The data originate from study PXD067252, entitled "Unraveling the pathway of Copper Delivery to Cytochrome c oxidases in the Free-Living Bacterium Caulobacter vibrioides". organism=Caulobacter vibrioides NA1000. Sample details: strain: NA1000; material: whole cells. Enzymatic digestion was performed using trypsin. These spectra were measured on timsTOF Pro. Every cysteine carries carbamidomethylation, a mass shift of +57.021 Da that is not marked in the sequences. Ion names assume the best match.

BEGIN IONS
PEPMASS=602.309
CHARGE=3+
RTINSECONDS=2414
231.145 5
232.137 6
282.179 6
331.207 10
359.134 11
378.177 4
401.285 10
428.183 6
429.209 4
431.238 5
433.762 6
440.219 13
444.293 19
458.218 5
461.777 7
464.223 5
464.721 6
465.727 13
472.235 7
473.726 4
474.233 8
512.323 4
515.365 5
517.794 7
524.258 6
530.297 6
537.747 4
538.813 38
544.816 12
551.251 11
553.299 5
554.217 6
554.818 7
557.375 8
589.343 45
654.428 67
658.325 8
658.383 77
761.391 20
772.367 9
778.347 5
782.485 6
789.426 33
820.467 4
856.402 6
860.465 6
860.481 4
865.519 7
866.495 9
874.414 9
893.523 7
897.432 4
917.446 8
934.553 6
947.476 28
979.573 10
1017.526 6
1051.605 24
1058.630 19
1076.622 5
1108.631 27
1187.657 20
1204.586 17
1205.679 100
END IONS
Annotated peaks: 401.29: y3 | 440.22: b5-H2O | 458.22: b5 | 512.32: y4-H2O | 553.30: b6-H2O | 658.38: y6 | 789.43: y7 | 856.40: b9-H2O | 860.47: y8 | 874.41: b9
Peptide: VGATELSDTAAMGAEILR
Est. probability: 90%
Calculated monoisotopic mass: 1803.9037 Da
Matched intensity: 19%
Backbone bonds with an ion: 6 of 17
Protein's organism: Caulobacter vibrioides